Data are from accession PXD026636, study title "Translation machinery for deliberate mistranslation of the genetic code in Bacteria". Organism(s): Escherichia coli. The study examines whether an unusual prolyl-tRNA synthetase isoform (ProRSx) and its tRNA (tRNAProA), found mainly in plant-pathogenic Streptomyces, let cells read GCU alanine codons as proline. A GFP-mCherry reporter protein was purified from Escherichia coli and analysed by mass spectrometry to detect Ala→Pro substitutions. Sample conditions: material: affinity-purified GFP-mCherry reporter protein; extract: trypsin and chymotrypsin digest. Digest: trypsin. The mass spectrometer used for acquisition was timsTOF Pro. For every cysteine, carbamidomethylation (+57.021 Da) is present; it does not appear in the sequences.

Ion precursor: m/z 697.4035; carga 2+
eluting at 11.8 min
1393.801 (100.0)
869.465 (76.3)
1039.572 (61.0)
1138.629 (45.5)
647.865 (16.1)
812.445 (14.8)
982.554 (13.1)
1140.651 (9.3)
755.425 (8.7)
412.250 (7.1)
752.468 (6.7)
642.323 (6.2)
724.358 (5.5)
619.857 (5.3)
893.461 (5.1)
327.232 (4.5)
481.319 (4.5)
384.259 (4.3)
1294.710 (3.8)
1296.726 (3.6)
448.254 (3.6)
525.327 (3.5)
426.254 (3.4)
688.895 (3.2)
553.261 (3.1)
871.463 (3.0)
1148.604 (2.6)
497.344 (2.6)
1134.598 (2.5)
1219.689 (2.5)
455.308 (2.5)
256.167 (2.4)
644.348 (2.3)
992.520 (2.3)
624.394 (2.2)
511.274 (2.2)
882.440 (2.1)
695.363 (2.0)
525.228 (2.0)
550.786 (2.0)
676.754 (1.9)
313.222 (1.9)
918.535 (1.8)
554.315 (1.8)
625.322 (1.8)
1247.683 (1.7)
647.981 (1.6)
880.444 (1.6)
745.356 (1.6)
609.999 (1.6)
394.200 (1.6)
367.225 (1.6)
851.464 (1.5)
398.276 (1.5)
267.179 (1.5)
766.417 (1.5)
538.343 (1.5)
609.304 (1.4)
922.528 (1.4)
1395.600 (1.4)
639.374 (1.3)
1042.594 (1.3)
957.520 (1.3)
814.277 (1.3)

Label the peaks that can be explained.
448.25 → y4
642.32 → y6 +GH
755.43 → y7 +L
812.45 → y8 +G
869.47 → y9 +G
982.55 → y10 +I
1039.57 → y11 +G
1138.63 → y12 +V
1294.71 → y14 +GV
647.87 → y14^2
256.17 → b3 +VGV
412.25 → b5 +VG
525.33 → b6 +I
639.37 → b8 +GG
752.47 → b9 +L
1134.60 → b13
1247.68 → b14 +I
625.32 → y6-NH3
384.26 → a5
497.34 → a6
1219.69 → a14
688.90 → p-NH3^2

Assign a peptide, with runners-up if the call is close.
1. VGVVGIGGLGHMGIK (prob. 0.99)

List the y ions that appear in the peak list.
y4, y6, y7, y8, y9, y10, y11, y12 and y14.

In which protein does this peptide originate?
Aldehyde reductase YahK (yahK, P75691), residues 178 to 192.

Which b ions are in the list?
b3, b5, b6, b8, b9, b13 and b14.

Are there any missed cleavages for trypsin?
Count: 0.